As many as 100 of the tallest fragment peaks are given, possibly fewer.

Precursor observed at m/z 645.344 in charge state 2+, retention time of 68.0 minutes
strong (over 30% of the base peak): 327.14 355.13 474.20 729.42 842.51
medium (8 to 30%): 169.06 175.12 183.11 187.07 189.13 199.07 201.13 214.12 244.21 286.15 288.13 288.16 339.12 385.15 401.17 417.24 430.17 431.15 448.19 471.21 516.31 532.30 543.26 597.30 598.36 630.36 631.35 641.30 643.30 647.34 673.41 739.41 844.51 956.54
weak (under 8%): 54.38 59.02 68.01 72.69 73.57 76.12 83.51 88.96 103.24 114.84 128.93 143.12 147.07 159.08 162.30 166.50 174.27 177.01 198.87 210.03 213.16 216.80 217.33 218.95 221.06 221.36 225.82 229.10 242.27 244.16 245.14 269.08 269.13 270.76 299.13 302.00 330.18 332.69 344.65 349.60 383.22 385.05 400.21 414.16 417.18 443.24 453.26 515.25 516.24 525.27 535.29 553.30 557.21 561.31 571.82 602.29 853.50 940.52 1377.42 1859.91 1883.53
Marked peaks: {"175.12": "y1 +R", "417.24": "y3 +LE", "516.31": "y4 +V", "630.36": "y5 +N", "729.42": "y6 +V", "842.51": "y7 +I", "956.54": "y8 +N", "187.07": "b2 +EG", "448.19": "b4 +FN", "286.15": "y2-H2O", "400.21": "y3-NH3", "571.82": "y10-H2O^2+", "169.06": "b2-H2O", "430.17": "b4-H2O", "431.15": "b4-NH3", "543.26": "b5-H2O", "643.30": "b6-NH3", "159.08": "a2"}
Peptide call: EGFNIVNVLER
Est. probability: 0.99
Modified residues: none
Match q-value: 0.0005
Taxon: Chlamydomonas reinhardtii
Stretches of unproven order: E1-G2, L9-E10

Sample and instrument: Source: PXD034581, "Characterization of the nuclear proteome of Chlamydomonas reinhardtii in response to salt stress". The analysed material came from Chlamydomonas reinhardtii. Conditions of this sample: strain: CC-503 cw92 mt+; material: cells; extract: nuclear proteins; medium: TAP medium; time: 24 h. Digestion enzyme: trypsin. The measurements were made on maXis.